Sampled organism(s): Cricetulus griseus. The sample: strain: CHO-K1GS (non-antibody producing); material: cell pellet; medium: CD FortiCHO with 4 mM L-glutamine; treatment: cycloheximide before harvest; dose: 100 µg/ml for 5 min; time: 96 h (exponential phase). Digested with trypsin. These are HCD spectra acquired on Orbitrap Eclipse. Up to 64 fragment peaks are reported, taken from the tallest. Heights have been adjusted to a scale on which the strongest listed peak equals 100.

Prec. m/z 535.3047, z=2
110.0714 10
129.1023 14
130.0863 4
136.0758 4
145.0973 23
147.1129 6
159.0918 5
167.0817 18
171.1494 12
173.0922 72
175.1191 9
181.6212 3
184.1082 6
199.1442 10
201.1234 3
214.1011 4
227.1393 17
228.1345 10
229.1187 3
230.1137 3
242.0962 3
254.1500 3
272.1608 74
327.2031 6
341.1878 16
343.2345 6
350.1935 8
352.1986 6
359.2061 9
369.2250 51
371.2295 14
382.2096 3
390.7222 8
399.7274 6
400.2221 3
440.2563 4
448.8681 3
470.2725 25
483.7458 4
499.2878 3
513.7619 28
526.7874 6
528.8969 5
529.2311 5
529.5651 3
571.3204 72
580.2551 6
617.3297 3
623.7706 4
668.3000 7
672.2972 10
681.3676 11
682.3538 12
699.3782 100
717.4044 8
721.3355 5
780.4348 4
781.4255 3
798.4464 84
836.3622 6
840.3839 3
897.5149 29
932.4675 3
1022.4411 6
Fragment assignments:
* 145.0973 = a2
* 171.1494 = int VV-CO
* 173.0922 = b2
* 175.1191 = y1
* 199.1442 = int VV
* 228.1345 = int VQ
* 230.1137 = int QT
* 254.1500 = b3-H2O
* 272.1608 = b3
* 327.2031 = int VVQ
* 341.1878 = y6-H2O^2
* 343.2345 = a4
* 350.1935 = y6^2
* 352.1986 = y3-NH3
* 369.2250 = y3
* 371.2295 = b4
* 390.7222 = y7-H2O^2
* 399.7274 = y7^2
* 440.2563 = y8-H2O^2
* 470.2725 = y4
* 499.2878 = b5
* 526.7874 = precursor-NH3^2
* 571.3204 = y5
* 681.3676 = y6-H2O
* 682.3538 = y6-NH3
* 699.3782 = y6
* 781.4255 = y7-NH3
* 897.5149 = y8
Candidates, best first:
  TAVVQTTPPR - 99%
PTMs: none | Formula: C46H80N14O15 | Calculated monoisotopic mass: 1068.5928 Da | Precursor error: +2.0 ppm | Matched intensity: 66% | Bonds covered: 7 of 9 | Residues the ladder does not order: T1-A2